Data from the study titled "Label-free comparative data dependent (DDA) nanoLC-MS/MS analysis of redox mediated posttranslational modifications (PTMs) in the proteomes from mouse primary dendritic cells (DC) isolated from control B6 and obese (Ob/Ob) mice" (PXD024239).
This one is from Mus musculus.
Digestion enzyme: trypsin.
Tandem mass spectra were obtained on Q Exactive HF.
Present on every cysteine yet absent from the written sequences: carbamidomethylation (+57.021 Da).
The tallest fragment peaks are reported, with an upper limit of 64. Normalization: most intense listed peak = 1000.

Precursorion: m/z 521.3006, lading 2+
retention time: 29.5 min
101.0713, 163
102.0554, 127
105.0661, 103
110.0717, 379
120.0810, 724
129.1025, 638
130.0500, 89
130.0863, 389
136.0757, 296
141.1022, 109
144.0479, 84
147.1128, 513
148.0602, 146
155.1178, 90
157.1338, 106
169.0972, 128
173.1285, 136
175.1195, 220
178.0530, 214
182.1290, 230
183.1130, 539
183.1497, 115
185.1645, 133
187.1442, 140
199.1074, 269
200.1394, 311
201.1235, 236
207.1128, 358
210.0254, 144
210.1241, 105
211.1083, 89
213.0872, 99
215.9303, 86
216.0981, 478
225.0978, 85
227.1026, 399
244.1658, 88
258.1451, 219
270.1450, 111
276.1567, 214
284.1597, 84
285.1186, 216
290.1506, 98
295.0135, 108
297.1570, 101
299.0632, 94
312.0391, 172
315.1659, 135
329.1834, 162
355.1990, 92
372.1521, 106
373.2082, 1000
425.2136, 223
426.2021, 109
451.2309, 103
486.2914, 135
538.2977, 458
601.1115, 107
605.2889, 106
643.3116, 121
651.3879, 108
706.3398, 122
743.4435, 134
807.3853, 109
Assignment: QVSQLLPEK [99%]
Formula: C46H80N12O15
Theoretical neutral mass: 1040.5866 Da
Intensity explained: 40%
Precursor neutral mass: 1040.587 Da
Order not shown by the fragments: Q1-S3, Q4-L5
Labelled peaks:
101.0713, 163 = a1
102.0554, 127 = immonium E
105.0661, 103 = unknown
110.0717, 379 = unknown
120.0810, 724 = unknown
129.1025, 638 = y1-18
130.0500, 89 = unknown
130.0863, 389 = y1-17
136.0757, 296 = unknown
141.1022, 109 = unknown
144.0479, 84 = unknown
147.1128, 513 = y1
148.0602, 146 = unknown
155.1178, 90 = unknown
157.1338, 106 = unknown
169.0972, 128 = unknown
173.1285, 136 = unknown
175.1195, 220 = unknown
178.0530, 214 = unknown
182.1290, 230 = unknown
183.1130, 539 = unknown
183.1497, 115 = unknown
185.1645, 133 = unknown
187.1442, 140 = unknown
199.1074, 269 = unknown
200.1394, 311 = a2
201.1235, 236 = unknown
207.1128, 358 = unknown
210.0254, 144 = unknown
210.1241, 105 = b2-18
211.1083, 89 = b2-17
213.0872, 99 = unknown
215.9303, 86 = unknown
216.0981, 478 = unknown
225.0978, 85 = unknown
227.1026, 399 = unknown
244.1658, 88 = unknown
258.1451, 219 = y2-18
270.1450, 111 = unknown
276.1567, 214 = y2
284.1597, 84 = unknown
285.1186, 216 = unknown
290.1506, 98 = unknown
295.0135, 108 = unknown
297.1570, 101 = b3-18
299.0632, 94 = unknown
312.0391, 172 = unknown
315.1659, 135 = b3
329.1834, 162 = int SQL
355.1990, 92 = y3-18
372.1521, 106 = unknown
373.2082, 1000 = y3
425.2136, 223 = b4-18
426.2021, 109 = b4-17
451.2309, 103 = unknown
486.2914, 135 = y4
538.2977, 458 = b5-18
601.1115, 107 = unknown
605.2889, 106 = unknown
643.3116, 121 = unknown
651.3879, 108 = b6-18
706.3398, 122 = unknown
743.4435, 134 = unknown
807.3853, 109 = unknown